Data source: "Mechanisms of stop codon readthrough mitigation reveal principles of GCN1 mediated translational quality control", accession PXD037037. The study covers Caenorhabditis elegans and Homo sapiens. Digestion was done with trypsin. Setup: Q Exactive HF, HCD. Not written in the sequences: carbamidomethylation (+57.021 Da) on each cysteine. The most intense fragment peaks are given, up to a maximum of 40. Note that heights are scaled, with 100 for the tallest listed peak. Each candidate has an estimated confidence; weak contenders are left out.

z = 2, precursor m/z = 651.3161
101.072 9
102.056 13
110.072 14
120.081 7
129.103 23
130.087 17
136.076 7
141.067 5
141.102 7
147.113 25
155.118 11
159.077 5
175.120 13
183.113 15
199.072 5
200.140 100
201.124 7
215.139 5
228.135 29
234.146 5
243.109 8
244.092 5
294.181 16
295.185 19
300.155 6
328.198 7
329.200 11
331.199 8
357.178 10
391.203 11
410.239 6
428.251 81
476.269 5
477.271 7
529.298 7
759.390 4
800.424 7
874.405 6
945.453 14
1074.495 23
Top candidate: NIEADETTPPSK, secure, 99%
Modifications: none | Molecular formula: C54H88N14O23 | Calculated mass: 1300.6147 Da | Explained intensity: 64% | Bonds covered: 8 of 11 | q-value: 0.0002 | Protein: Structural maintenance of chromosomes protein 4 (smc-4, Q20060) | Taxon: Caenorhabditis elegans | Precursor neutral mass: 1300.618 Da
What each peak is:
101.072 9 ?
102.056 13 immonium E
110.072 14 ?
120.081 7 ?
129.103 23 y1-H2O
130.087 17 y1-NH3
136.076 7 ?
141.067 5 ?
141.102 7 ?
147.113 25 y1
155.118 11 ?
159.077 5 ?
175.120 13 ?
183.113 15 ?
199.072 5 ?
200.140 100 a2
201.124 7 ?
215.139 5 ?
228.135 29 b2
234.146 5 y2
243.109 8 ?
244.092 5 ?
294.181 16 ?
295.185 19 ?
300.155 6 int TTP
328.198 7 ?
329.200 11 ?
331.199 8 y3
357.178 10 b3
391.203 11 ?
410.239 6 y4-H2O
428.251 81 y4
476.269 5 ?
477.271 7 ?
529.298 7 y5
759.390 4 y7
800.424 7 ?
874.405 6 ?
945.453 14 y9
1074.495 23 y10